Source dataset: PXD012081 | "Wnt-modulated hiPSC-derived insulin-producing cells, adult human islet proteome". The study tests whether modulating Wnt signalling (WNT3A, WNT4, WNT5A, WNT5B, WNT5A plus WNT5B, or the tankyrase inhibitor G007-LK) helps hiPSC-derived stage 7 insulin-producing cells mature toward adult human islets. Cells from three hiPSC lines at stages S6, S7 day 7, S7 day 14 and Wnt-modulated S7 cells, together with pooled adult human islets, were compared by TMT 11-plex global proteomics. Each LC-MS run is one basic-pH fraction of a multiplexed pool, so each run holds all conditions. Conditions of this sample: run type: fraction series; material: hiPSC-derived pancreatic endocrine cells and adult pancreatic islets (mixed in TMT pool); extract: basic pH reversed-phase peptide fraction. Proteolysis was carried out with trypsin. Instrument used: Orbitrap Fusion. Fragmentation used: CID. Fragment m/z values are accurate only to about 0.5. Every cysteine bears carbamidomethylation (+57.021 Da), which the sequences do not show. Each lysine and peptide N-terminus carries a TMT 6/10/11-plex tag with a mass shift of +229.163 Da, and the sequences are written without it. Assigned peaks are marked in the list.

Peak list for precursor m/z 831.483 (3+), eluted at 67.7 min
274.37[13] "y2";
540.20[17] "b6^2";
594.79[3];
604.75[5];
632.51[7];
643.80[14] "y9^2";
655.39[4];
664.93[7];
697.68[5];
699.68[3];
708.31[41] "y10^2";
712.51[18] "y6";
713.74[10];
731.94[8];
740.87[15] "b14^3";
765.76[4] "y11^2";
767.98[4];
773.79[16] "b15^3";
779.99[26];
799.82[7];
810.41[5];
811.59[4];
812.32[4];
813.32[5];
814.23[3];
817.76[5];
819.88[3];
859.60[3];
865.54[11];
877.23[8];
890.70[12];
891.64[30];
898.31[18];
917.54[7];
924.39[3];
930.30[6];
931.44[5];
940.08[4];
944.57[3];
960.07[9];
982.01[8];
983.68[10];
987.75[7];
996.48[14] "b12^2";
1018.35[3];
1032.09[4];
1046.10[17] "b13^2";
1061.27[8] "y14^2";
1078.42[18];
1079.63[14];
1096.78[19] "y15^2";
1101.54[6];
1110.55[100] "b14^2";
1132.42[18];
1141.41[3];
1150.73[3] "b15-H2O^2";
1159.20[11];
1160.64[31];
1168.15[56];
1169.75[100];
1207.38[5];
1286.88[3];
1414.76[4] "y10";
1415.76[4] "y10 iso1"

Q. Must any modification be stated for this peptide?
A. No modification to report.

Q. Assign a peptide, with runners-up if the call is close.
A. {"AAFSKDESKEPIVEVR": "99%"}

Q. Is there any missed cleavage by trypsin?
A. 2, located after K5 and K9.

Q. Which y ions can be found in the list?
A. y2, y6, y9, y10, y11, y14 and y15.